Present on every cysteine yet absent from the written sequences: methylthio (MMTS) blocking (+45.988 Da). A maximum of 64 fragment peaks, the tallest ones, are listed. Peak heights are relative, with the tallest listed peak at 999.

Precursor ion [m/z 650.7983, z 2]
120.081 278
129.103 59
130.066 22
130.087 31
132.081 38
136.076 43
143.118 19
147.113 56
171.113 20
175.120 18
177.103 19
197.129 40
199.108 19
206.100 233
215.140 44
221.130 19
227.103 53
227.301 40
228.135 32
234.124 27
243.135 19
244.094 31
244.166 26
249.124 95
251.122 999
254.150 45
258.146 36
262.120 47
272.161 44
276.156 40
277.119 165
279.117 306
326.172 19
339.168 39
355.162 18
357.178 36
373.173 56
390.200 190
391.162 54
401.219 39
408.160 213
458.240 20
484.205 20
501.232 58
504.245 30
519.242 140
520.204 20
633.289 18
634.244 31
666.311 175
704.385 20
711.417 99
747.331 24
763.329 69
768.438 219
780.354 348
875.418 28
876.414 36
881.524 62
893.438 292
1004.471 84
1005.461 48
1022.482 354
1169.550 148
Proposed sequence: MFEINFENEK [high]
PTMs: none
Chemical formula: C58H85N13O19S
Calculated monoisotopic mass: 1299.5805 Da
Intensity explained: 78%
Bonds covered: 9 of 9
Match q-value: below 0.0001
Neutral mass: 1299.582 Da
Residues whose order the peaks leave open: none
Assigned peaks:
120.081 278 imm(F)
129.103 59 y1-H2O+
130.066 22 unassigned
130.087 31 y1-NH3+
132.081 38 unassigned
136.076 43 unassigned
143.118 19 unassigned
147.113 56 y1+
171.113 20 unassigned
175.120 18 unassigned
177.103 19 unassigned
197.129 40 unassigned
199.108 19 unassigned
206.100 233 unassigned
215.140 44 EI-CO internal
221.130 19 unassigned
227.103 53 unassigned
227.301 40 unassigned
228.135 32 IN internal
234.124 27 NF-CO internal
243.135 19 EI internal
244.094 31 EN internal
244.166 26 unassigned
249.124 95 FE-CO internal
251.122 999 a2+
254.150 45 unassigned
258.146 36 y2-H2O+
262.120 47 NF internal
272.161 44 unassigned
276.156 40 y2+
277.119 165 FE internal
279.117 306 b2+
326.172 19 unassigned
339.168 39 EIN-H2O internal
355.162 18 unassigned
357.178 36 EIN internal
373.173 56 y3-NH3+
390.200 190 y3+
391.162 54 NFE internal
401.219 39 unassigned
408.160 213 b3+
458.240 20 unassigned
484.205 20 unassigned
501.232 58 y4-H2O+
504.245 30 FEIN internal
519.242 140 y4+
520.204 20 FENE internal
633.289 18 unassigned
634.244 31 unassigned
666.311 175 y5+
704.385 20 unassigned
711.417 99 unassigned
747.331 24 unassigned
763.329 69 y6-NH3+
768.438 219 unassigned
780.354 348 y6+
875.418 28 unassigned
876.414 36 y7-NH3+
881.524 62 unassigned
893.438 292 y7+
1004.471 84 y8-H2O+
1005.461 48 y8-NH3+
1022.482 354 y8+
1169.550 148 y9+

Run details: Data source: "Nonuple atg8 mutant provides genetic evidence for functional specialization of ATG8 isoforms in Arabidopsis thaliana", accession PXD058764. The sample comes from Arabidopsis thaliana. The protease here was trypsin. Mass spectrometer Orbitrap Exploris 480, fragmentation HCD.